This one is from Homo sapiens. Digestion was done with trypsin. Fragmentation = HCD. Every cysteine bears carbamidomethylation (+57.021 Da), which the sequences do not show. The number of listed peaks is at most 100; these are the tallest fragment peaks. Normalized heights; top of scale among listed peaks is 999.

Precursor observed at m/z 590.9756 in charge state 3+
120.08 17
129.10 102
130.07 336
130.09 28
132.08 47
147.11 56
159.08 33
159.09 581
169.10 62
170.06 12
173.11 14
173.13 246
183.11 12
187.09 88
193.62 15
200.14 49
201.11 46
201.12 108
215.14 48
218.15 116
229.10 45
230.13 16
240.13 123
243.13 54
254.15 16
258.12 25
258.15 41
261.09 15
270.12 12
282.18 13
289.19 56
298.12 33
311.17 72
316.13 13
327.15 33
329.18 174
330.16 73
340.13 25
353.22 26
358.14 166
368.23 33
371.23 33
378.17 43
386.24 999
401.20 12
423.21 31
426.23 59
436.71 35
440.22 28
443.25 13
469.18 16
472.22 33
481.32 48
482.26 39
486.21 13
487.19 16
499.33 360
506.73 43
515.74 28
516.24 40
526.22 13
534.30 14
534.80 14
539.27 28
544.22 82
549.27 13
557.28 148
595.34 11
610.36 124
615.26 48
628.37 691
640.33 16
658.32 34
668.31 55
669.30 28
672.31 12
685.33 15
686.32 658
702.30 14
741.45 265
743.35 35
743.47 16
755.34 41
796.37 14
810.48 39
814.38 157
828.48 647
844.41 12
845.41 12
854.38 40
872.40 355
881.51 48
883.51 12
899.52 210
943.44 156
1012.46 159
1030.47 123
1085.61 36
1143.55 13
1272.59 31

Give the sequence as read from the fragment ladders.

The precursor sits at m/z 590.9756 with charge 3+, so the neutral mass is 1769.905 Da.

With water plus a proton (19.018) as the starting point, the y ladder from the C-terminus reads:
y1 147.11: +128.09 = K
y2 218.15: +71.04 = A
y3 289.19: +71.04 = A
y4 386.24: +97.05 = P
y5 499.33: +113.09 = L/I
y6 628.37: +129.04 = E
y7 741.45: +113.08 = L/I
y8 828.48: +87.03 = S
y9 899.52: +71.04 = A
y10 1085.61: +186.09 = W
What is left from the last y ion to MH+: 685.30 = an unassigned stretch

b ions, from the N-terminus, starting at a proton (1.007):
b2 200.14: +199.13 = a gap that fits A + K (order open)
b3 329.18: +129.04 = E
b4 426.23: +97.05 = P
b5 557.28: +131.05 = M
b6 686.32: +129.04 = a mass that would fit E
b7 872.40: +186.08 = W
b8 943.44: +71.04 = A
b9 1030.47: +87.03 = S
b10 1143.55: +113.08 = L/I
b11 1272.59: +129.04 = E

Sequence with mass gaps: [199.13 Da]EPM[129.04 Da]WASLELPAAK. Leu and Ile weigh the same, so both are written L.

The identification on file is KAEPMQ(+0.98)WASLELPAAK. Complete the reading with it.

Gap 199.13 -> KA (199.132)
Gap 129.04 -> Q(+0.98) (129.043)
Its calculated mass is 1769.902 Da, and the precursor gives 1769.905.

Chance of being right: 99%
Peak identities:
- y1, 147.11
- y2, 218.15
- y3, 289.19
- y4, 386.24
- y4^2, 193.62
- y5, 499.33
- y6, 628.37
- y7, 741.45
- y7^2, 371.23
- y8, 828.48
- y9, 899.52
- y10, 1085.61
- b2, 200.14
- b3, 329.18
- b4, 426.23
- b5, 557.28
- b6, 686.32
- b7, 872.40
- b7^2, 436.71
- b8, 943.44
- b8^2, 472.22
- b9, 1030.47
- b9^2, 515.74
- b10, 1143.55
- b11, 1272.59
- y1-18, 129.10
- y1-17, 130.09
- y2-17, 201.12
- y4-18, 368.23
- y6-18, 610.36
- y8-18, 810.48
- y9-18, 881.51
- y10-18^2, 534.30
- y10-17^2, 534.80
- b2-17, 183.11
- b3-18, 311.17
- b5-18, 539.27
- b6-18, 668.31
- b7-18, 854.38
- b9-18, 1012.46
- b9-18^2, 506.73
- a6, 658.32
- a7, 844.41
- internal AS, 159.08
- internal PA, 169.10
- internal PM-28, 201.11
- internal LE-28, 215.14
- internal PM, 229.10
- internal WA-28, 230.13
- internal PAA, 240.13
- internal LE, 243.13
- internal WA, 258.12
- internal MQ(+0.98), 261.09
- internal LPA, 282.18
- internal Q(+0.98)W, 316.13
- internal EPM-18, 340.13
- internal LPAA, 353.22
- internal EPM, 358.14
- internal ASLE, 401.20
- internal SLEL, 443.25
- internal EPMQ(+0.98), 487.19
- internal PMQ(+0.98)W, 544.22
- internal PMQ(+0.98)WA, 615.26
- immonium W, 159.09
- a7 13C, 845.41